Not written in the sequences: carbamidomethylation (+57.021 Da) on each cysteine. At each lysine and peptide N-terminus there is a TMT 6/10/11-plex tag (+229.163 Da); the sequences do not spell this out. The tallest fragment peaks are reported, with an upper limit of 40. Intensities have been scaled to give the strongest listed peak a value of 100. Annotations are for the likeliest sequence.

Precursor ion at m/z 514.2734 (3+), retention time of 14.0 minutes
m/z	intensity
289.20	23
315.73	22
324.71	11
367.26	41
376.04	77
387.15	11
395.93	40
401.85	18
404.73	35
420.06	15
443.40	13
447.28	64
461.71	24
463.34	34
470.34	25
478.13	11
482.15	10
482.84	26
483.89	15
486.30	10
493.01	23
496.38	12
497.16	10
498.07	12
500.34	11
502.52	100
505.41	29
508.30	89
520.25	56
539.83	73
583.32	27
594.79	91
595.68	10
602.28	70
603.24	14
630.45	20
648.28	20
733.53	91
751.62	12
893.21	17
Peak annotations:
324.71  y4²⁺
367.26  b4²⁺
376.04  y1
404.73  y5²⁺
447.28  b5²⁺
463.34  y2
470.34  y6²⁺
508.30  prec-H2O³⁺
520.25  y3
539.83  b7²⁺
583.32  b8²⁺
602.28  b3
603.24  b3+i
648.28  y4
893.21  b5
Candidate peptides:
#1 CVIMCQGSK (confidence 99%)
Calculated monoisotopic mass: 1539.7977 Da; Precursor error: +0.4 ppm; Bond coverage: 6 of 8; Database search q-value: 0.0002; Protein match: U5 small nuclear ribonucleoprotein 200 kDa helicase (Snrnp200, Q6P4T2); Residues: 1702-1710; Protein's organism: Mus musculus; Precursor neutral mass: 1539.798 Da; Order taken from the database: C1-I3

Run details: Sample source (organism): Mus musculus. Liver proteomes from male and female mice of 58 Collaborative Cross inbred strains were profiled to study genetic and sex regulation of protein abundance and map protein QTLs. Samples were multiplexed in twelve TMT11plex sets with a pooled reference channel, each fractionated before LC-MS/MS. Sample conditions: material: liver; strain: Collaborative Cross inbred strains (mixed); mixed: 10 Collaborative Cross mice of both sexes plus pooled reference channel. Protease used: trypsin. MS2 spectra: CID, acquired on Orbitrap Fusion Lumos. Fragment tolerance: 0.5 m/z.